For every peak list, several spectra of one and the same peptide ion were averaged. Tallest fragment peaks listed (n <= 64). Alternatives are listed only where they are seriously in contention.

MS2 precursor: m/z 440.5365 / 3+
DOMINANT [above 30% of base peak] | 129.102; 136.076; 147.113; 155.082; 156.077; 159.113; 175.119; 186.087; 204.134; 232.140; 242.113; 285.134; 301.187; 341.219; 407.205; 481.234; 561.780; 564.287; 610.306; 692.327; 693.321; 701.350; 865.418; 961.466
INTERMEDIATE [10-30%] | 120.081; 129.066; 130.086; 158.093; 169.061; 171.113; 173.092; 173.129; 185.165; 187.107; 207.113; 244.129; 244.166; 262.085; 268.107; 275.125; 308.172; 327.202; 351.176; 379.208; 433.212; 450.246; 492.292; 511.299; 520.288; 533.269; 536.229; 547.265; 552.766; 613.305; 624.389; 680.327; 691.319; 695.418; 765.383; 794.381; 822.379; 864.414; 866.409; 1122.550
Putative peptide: PTC[Carbamidomethyl]PYHNFQR
Est. probability: 99%
Mods: carbamidomethylation on C3 | Molecular formula: C58H82N18O16S | Stretches of unproven order: P1-C3, F8-Q9
Annotation:
  120.08 imm(F)
  136.08 imm(Y)
  158.09 y1-NH3
  171.11 a2
  175.12 y1
  351.18 y5++
  433.21 y3-NH3
  450.25 y3
  481.23 y7++
  547.27 y4-NH3
  564.29 y4
  701.35 y5
  864.41 y6
  961.47 y7

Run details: The origin of the sample is Escherichia coli. Fragmentation: HCD.